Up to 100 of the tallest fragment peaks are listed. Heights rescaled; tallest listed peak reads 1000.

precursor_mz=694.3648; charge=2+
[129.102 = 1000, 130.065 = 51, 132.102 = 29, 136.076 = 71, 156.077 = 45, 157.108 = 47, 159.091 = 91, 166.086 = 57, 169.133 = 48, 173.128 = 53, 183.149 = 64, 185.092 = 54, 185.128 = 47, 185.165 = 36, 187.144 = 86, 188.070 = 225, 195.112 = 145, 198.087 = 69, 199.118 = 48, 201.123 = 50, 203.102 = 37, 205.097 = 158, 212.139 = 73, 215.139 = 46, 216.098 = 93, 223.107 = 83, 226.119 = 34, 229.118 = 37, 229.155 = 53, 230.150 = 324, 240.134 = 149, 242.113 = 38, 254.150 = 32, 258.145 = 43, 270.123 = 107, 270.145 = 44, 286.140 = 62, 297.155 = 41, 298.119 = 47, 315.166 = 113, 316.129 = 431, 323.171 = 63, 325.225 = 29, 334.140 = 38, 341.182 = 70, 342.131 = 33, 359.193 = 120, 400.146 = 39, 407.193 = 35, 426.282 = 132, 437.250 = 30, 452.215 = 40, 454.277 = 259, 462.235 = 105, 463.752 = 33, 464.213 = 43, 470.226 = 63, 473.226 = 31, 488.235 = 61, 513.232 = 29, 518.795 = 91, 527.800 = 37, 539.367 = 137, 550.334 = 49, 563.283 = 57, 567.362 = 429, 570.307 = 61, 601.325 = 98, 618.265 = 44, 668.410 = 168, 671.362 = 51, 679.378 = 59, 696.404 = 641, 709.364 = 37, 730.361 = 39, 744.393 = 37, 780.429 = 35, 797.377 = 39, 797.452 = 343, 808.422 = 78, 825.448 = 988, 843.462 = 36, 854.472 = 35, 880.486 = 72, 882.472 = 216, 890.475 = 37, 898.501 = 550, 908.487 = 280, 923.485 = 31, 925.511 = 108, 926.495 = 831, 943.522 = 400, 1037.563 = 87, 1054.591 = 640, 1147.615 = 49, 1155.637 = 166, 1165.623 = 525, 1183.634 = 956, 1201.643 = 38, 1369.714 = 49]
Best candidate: RSPILEETKEW
How sure: 99%
PTMs: none; Error: +0.5 ppm; Intensity explained: 65%; Bond coverage: 7 of 10; Precursor neutral mass: 1386.715 Da; Termini: one end was not made by the enzyme; Order taken from the database: R1-I4
Matched peaks: 825.448 b7; 1183.634 b10; 926.495 b8; 696.404 b6; 1054.591 b9; 898.501 a8; 1165.623 b10-18; 316.129 y2-18; 567.362 b5; 797.452 a7; 230.150 internal-TK; 908.487 b8-18; 454.277 b4; 668.410 a6; 1155.637 a10; 205.097 y1; 240.134 internal-KE-18; 539.367 a5; 426.282 a4; 359.193 internal-ETK; 462.235 y3; 518.795 b9-18^2; 159.091 imm. W; 1037.563 b9-17; 808.422 b7-17; 212.139 internal-TK-18; 341.182 internal-ETK-18; 488.235 internal-EETK; 679.378 b6-17; 563.283 y4; 185.092 internal-SP; 550.334 b5-17; 258.145 internal-KE; 334.140 y2; 527.800 b9^2; 463.752 b8^2; 473.226 internal-LEET; 437.250 b4-17

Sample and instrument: The sample derives from Caenorhabditis elegans. The digestion used chymotrypsin.